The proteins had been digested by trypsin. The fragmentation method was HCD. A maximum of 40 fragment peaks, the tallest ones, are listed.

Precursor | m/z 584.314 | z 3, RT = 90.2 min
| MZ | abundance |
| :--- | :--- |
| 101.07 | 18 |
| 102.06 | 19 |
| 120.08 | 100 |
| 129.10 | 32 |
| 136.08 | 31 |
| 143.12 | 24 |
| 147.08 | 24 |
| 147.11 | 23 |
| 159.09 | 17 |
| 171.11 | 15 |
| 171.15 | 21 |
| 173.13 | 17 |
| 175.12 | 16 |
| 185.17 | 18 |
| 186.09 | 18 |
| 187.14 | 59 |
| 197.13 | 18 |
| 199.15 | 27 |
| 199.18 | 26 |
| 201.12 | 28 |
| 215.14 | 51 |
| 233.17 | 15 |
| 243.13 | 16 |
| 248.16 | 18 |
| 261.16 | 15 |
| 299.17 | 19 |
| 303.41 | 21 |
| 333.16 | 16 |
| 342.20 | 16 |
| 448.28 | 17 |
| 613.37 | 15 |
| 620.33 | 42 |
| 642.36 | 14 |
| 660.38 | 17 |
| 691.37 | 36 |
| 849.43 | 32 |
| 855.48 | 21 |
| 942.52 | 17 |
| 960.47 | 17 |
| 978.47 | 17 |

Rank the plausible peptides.
LTLGQFLEGTAGDSLTK [very strong]

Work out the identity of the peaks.
147.11 y1
248.16 y2
448.28 y4
620.33 y6
691.37 y7
849.43 y9
978.47 y10
215.14 b2
660.38 b6
129.10 y1-H2O
960.47 y10-H2O
197.13 b2-H2O
642.36 b6-H2O
187.14 a2
143.12 internal LG-CO
171.11 internal LG
173.13 internal SL-CO
186.09 internal GQ
201.12 internal SL
233.17 internal FL-CO
243.13 internal LE
261.16 internal FL
299.17 internal LGQ
333.16 internal GQF
101.07 immonium Q
102.06 immonium E
120.08 immonium F